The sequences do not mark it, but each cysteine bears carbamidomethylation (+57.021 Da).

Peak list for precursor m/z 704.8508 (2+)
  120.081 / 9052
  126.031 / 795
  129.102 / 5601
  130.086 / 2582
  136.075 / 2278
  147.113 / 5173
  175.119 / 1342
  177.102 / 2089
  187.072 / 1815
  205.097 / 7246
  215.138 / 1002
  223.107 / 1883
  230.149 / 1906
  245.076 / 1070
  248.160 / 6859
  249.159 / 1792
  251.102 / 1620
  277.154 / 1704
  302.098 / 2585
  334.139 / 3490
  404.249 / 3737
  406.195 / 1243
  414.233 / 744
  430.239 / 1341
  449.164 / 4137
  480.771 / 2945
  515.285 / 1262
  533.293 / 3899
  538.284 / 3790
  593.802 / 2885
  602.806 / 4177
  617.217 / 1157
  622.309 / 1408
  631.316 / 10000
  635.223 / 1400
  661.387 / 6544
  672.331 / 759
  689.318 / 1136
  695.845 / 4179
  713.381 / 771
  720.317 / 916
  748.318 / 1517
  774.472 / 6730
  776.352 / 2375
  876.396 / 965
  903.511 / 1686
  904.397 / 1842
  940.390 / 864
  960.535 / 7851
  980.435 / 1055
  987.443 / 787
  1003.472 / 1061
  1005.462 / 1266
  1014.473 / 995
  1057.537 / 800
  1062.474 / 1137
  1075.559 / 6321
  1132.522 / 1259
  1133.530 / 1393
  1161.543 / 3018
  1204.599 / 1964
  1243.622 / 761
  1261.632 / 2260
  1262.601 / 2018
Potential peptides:
  FGEDGEIKEGVTK | very high
Modified residues: none | Molecular formula: C61H97N15O23 | Calculated monoisotopic mass: 1407.6882 Da | Mass error: -0.8 ppm | Intensity explained: 82% | Backbone bonds with an ion: 12 of 12
Peak annotations: 120.081 -> Imm-F, 129.102 -> y1-H2O, 130.086 -> y1-NH3, 147.113 -> y1, 177.102 -> a2, 187.072 -> internal GE, 205.097 -> b2, 230.149 -> y2-H2O, 245.076 -> internal ED, 248.160 -> y2, 302.098 -> internal GED, 334.139 -> b3, 404.249 -> y4, 414.233 -> internal KEGV, 449.164 -> b4, 480.771 -> y9^2+, 515.285 -> y5-H2O, 533.293 -> y5, 538.284 -> y10^2+, 593.802 -> y11-H2O^2+, 602.806 -> y11^2+, 617.217 -> b6-H2O, 622.309 -> y12-H2O^2+, 631.316 -> y12^2+, 635.223 -> b6, 661.387 -> y6, 695.845 -> precursor-H2O^2+, 720.317 -> a7, 748.318 -> b7, 774.472 -> y7, 903.511 -> y8, 960.535 -> y9, 987.443 -> b9-H2O, 1005.462 -> b9, 1062.474 -> b10, 1075.559 -> y10, 1161.543 -> b11, 1204.599 -> y11, 1243.622 -> y12-H2O, 1261.632 -> y12, 1262.601 -> b12

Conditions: Proteins were digested with trypsin. Frag. method: HCD.